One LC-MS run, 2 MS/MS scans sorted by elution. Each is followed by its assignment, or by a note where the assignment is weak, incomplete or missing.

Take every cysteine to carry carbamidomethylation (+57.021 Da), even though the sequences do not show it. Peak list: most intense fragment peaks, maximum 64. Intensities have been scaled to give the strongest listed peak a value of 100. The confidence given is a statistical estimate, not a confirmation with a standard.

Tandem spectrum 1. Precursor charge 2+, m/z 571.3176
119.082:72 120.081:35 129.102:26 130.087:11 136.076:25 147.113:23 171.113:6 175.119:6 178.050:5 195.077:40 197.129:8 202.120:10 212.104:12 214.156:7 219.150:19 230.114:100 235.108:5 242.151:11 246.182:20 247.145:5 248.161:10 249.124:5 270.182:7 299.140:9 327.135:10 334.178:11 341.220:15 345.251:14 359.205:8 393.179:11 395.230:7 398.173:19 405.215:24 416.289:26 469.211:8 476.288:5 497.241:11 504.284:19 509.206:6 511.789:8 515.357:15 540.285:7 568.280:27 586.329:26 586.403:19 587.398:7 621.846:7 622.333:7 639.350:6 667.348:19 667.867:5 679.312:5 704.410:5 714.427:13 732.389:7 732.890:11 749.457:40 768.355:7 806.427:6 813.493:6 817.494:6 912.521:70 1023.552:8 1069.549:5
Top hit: TQYYAVAVVK (0.99)
Precursor error: +2.4 ppm
Cleavages seen: 7 of 9
Neutral mass: 1140.621 Da
Peak annotations: y1 = 147.113, y2 = 246.182, y3 = 345.251, y4 = 416.289, y5 = 515.357, y7 = 749.457, y8 = 912.521, b2 = 230.114, b3 = 393.179, y1-H2O = 129.102, y1-NH3 = 130.087, y9-NH3 = 1023.552, b2-H2O = 212.104, a2 = 202.120, internal AVA = 242.151, internal VAV = 270.182, internal YAV = 334.178, internal AVAV = 341.220, internal YYA = 398.173, internal YAVA = 405.215, internal YYAV = 497.241, immonium Y = 136.076

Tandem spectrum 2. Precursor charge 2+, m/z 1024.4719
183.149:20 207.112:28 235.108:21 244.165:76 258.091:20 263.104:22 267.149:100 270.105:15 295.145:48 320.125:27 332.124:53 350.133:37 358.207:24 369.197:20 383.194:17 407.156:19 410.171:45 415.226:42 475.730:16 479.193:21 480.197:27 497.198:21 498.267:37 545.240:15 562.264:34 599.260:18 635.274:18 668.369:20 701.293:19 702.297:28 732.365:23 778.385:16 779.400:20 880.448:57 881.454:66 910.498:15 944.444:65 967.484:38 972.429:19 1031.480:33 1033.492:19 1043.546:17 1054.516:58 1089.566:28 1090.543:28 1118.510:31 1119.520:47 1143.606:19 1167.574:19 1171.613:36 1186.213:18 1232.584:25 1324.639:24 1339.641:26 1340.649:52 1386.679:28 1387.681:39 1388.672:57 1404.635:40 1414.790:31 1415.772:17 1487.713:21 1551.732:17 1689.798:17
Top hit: no peptide assigned
Neutral mass: 2046.929 Da

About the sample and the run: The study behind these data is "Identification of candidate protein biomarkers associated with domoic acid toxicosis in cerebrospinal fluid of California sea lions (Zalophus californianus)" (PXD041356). Species sampled: Zalophus californianus. Proteomics of cerebrospinal fluid from stranded California sea lions to find candidate biomarkers of domoic acid toxicosis. Animals were grouped as acute toxicosis (n=8), chronic toxicosis (n=19) or no toxicosis (n=13), with 40 post-mortem CSF samples analysed label-free. Experimental condition: material: cerebrospinal fluid; setting: stranded animals in rehabilitation, collected post-mortem. Digested with trypsin. Which instrument? Orbitrap Fusion Lumos.